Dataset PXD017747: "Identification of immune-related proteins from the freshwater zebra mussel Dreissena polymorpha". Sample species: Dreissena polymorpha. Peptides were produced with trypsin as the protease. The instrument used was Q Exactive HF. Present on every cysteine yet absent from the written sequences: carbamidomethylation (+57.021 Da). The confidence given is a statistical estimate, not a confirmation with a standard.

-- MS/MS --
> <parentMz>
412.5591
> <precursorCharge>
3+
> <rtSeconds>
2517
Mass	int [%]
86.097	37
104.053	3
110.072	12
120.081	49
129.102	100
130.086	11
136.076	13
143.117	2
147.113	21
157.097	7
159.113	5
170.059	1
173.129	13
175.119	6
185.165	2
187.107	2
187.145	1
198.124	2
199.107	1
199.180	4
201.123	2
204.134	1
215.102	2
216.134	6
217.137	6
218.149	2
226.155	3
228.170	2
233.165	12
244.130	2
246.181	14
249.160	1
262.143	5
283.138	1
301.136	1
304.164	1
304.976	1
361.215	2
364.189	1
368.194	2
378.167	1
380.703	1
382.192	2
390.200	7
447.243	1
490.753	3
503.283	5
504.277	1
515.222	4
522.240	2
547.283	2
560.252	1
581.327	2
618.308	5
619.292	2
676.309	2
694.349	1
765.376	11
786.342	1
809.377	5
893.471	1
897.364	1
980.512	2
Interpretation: GVVSKFDIGADK
Posterior probability: 99%
Chemical formula: C55H90N14O18
Theoretical neutral mass: 1234.6558 Da
Mass error: -0.2 ppm
Matched intensity: 67%
Precursor neutral mass: 1234.655 Da
Peak annotations:
  147.113 y1
  262.143 y2
  390.200 y4
  503.283 y5
  618.308 y6
  765.376 y7
  893.471 y8
  447.243 y8²⁺
  980.512 y9
  490.753 y9²⁺
  157.097 b2
  130.086 y1-NH3
  244.130 y2-H2O
  129.102 a2
  228.170 a3
  159.113 int VS-CO
  187.107 int VS
  198.124 int SK-H2O
  216.134 int SK
  504.277 int KFDI
  86.097 immonium L/I
  120.081 immonium F